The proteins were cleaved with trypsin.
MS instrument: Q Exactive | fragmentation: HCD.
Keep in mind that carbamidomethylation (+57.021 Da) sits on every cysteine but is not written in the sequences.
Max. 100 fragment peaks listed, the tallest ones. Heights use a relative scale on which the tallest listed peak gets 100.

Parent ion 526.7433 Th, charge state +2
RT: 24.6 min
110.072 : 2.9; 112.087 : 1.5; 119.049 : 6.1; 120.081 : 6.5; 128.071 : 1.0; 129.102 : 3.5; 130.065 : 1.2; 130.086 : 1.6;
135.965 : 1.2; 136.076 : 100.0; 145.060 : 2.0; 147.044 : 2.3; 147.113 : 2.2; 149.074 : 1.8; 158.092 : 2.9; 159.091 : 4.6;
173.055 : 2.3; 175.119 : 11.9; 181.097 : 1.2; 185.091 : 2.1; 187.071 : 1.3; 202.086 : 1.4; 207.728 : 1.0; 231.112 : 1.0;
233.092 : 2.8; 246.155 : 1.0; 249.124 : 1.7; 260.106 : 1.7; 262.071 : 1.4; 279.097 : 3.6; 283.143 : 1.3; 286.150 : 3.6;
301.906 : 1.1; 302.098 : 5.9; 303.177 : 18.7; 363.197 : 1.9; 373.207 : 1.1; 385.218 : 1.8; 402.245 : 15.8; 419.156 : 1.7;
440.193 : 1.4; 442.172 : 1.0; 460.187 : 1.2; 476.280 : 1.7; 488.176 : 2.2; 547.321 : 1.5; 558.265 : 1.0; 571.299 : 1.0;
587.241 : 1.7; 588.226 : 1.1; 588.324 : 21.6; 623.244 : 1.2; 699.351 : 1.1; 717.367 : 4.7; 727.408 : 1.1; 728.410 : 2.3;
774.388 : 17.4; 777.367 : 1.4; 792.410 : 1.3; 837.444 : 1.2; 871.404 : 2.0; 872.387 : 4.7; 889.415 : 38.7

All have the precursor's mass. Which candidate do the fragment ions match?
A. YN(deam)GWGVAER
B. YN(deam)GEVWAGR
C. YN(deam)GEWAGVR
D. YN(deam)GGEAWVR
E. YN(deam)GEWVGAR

Option: E; peptide: YN(deam)GEWVGAR. How many b and y ions match? 5 for A, 7 for B, 7 for C, 5 for D and 9 for E.

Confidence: very strong
Fragment annotation:
y1	175.119
y2	246.155
y3	303.177
y4	402.245
y5	588.324
y6	717.367
y7	774.388
y8	889.415
b2	279.097
y1-NH3	158.092
y3-NH3	286.150
y4-NH3	385.218
y5-NH3	571.299
y6-H2O	699.351
y8-H2O	871.404
y8-NH3	872.387
b2-NH3	262.071
N(deam)G-CO internal	145.060
N(deam)G internal	173.055
GE internal	187.071
N(deam)GE internal	302.098
N(deam)GEW internal	488.176
immonium R-NH3	112.087
immonium Y	136.076
immonium W	159.091